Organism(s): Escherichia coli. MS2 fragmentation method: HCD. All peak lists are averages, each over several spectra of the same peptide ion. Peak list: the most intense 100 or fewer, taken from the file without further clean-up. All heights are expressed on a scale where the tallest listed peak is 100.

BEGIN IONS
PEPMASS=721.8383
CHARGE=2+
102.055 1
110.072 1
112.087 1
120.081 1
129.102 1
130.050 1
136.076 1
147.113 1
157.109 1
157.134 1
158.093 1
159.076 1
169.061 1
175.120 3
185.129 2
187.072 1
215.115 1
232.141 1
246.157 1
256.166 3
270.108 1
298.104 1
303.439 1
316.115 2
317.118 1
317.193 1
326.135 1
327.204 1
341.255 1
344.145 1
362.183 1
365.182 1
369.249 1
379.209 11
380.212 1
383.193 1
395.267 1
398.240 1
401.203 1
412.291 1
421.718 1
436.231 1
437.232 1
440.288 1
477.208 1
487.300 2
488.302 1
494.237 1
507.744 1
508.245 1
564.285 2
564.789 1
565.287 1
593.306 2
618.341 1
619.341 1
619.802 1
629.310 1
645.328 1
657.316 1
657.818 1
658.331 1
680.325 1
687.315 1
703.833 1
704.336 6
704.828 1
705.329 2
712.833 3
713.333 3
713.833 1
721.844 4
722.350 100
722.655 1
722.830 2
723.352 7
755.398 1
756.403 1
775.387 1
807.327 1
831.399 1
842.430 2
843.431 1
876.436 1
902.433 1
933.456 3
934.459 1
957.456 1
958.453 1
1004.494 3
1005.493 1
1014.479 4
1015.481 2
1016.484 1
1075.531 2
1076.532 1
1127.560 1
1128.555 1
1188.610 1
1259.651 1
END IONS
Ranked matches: {"EGEIGDSHMGLAAR": 0.99}
Chemical formula: C58H95N19O22S
Theoretical neutral mass: 1441.6620 Da
Intensity explained: 24%
Annotated peaks: 102.055 -> a1 | 110.072 -> immonium H | 112.087 -> immonium R-NH3 | 157.109 -> y1-H2O | 158.093 -> y1-NH3 | 159.076 -> a2 | 169.061 -> b2-H2O | 175.120 -> y1 | 187.072 -> b2 | 246.157 -> y2 | 256.166 -> LAA internal | 298.104 -> b3-H2O | 316.115 -> b3 | 317.118 -> b3 13C | 317.193 -> y3 | 421.718 -> y8^2 | 487.300 -> y5 | 488.302 -> y5 13C | 507.744 -> y10^2 | 508.245 -> y10^2 13C | 564.285 -> y11^2 | 564.789 -> y11^2 13C | 565.287 -> y11^2 13C2 | 618.341 -> y6 | 619.341 -> y6 13C | 619.802 -> y12-H2O^2 | 657.316 -> y13^2 | 657.818 -> y13^2 13C | 658.331 -> y13^2 13C2 | 712.833 -> prec-H2O^2 | 713.333 -> prec-H2O^2 13C | 713.833 -> prec-H2O^2 13C2 | 721.844 -> prec^2 | 755.398 -> y7 | 756.403 -> y7 13C | 807.327 -> b8-H2O | 842.430 -> y8 | 843.431 -> y8 13C | 957.456 -> y9 | 958.453 -> y9 13C | 1014.479 -> y10 | 1015.481 -> y10 13C | 1016.484 -> y10 13C2 | 1127.560 -> y11 | 1128.555 -> y11 13C